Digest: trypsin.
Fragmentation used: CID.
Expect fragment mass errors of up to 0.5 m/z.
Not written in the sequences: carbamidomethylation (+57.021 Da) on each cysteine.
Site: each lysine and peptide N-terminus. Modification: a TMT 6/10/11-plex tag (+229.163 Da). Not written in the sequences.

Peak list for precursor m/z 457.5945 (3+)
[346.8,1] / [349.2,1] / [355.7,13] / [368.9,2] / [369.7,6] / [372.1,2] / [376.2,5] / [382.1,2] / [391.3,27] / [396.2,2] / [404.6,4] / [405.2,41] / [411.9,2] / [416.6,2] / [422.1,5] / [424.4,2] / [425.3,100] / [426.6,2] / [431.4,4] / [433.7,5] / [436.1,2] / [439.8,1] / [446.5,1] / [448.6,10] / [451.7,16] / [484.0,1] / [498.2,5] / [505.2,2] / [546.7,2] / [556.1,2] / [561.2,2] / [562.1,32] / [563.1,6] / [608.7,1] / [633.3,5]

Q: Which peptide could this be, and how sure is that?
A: LEHEQEK [very likely, 85%]

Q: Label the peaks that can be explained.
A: 369.7 b4^2; 376.2 y1; 433.7 b5^2; 451.7 p-H2O^3; 498.2 b6^2; 505.2 y2; 633.3 y3

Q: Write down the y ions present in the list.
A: y1, y2 and y3.

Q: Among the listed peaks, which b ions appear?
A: b4, b5 and b6.